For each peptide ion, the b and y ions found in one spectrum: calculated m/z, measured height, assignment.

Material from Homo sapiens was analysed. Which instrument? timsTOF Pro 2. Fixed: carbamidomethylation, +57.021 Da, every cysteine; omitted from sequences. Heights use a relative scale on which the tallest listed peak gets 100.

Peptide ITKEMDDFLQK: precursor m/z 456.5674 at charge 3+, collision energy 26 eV
388.255	42 y3
535.324	100 y4
577.282	49 y9^2
627.805	82 y10^2
765.378	33 y6
833.371	66 b7
896.418	38 y7
980.439	13 b8
1025.461	33 y8

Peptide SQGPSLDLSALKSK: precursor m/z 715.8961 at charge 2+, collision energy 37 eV
234.145	41 y2
273.119	51 b3
362.240	100 y3
370.172	27 b4
457.204	26 b5
475.324	66 y4
546.361	38 y5
570.288	33 b6
633.393	63 y6
685.315	29 b7
746.477	71 y7
798.399	23 b8
861.504	57 y8
885.431	33 b9
956.468	15 b10
974.588	44 y9
1061.620	4 y10
1069.552	19 b11
1158.673	21 y11
1215.694	36 y12

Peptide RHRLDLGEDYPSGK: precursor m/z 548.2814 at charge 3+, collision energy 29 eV
339.693	33 b5^2
388.219	29 y4
489.267	39 b8^2
546.781	100 b9^2
551.282	26 y5
597.288	26 y11^2
628.313	41 b10^2
676.839	33 b11^2
720.355	29 b12^2
748.866	38 b13^2
795.352	28 y7
852.373	16 y8
965.457	18 y9
1193.568	13 y11

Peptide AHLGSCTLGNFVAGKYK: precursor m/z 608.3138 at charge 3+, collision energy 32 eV
310.176	35 y2
322.187	59 b3
406.737	57 y7^2
420.705	28 b8^2
463.758	57 y8^2
466.241	45 b5
492.269	49 y9^2
495.293	51 y4
566.330	68 y5
579.772	74 b11^2
626.271	38 b6
629.306	57 b12^2
665.398	100 y6
679.350	28 y12^2
722.866	61 y13^2
727.319	28 b7
751.377	59 y14^2
757.383	41 b15^2
807.919	67 y15^2
812.466	28 y7
840.403	23 b8
897.425	21 b9
926.509	48 y8
983.531	30 y9
1011.468	21 b10
1096.615	33 y10
1158.536	24 b11
1197.663	8 y11

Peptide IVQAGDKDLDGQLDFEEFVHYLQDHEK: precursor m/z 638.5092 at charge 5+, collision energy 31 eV
341.218	17 b3
412.255	17 b4
413.214	52 y3
528.241	26 y4
528.272	40 b10^2
535.257	44 y8^2
584.791	32 y9^2
620.812	33 b12^2
656.300	21 y5
658.325	47 y10^2
722.846	61 y11^2
734.868	46 b14^2
769.384	12 y6
787.368	100 y12^2
808.402	43 b15^2
827.426	18 b8
860.902	49 y13^2
918.415	75 y14^2
932.447	25 y7
940.510	8 b9
974.957	28 y15^2
1055.537	36 b10
1060.513	42 b19^2
1112.558	20 b11
1168.575	21 y9

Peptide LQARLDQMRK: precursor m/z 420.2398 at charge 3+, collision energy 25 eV
242.150	25 b2
339.174	41 y5^2
434.254	39 y3
509.285	100 y8^2
556.803	27 b9^2
562.313	16 y4
573.314	91 y9^2
677.340	11 y5
697.399	11 b6
790.424	34 y6

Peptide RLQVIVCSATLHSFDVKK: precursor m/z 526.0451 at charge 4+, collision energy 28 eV
270.192	27 b2
275.208	30 y2
305.705	22 b5^2
355.240	35 b6^2
374.276	31 y3
398.251	51 b3
430.735	30 y7^2
487.277	36 y8^2
497.319	100 b4
537.801	27 y9^2
573.319	30 y10^2
610.404	77 b5
616.835	25 y11^2
636.372	30 y5
696.851	62 y12^2
709.472	15 b6
723.404	39 y6
746.385	55 y13^2
802.927	14 y14^2
860.462	61 y7
869.503	19 b7
973.547	28 y8
1074.594	14 y9
1145.631	18 y10
1232.663	13 y11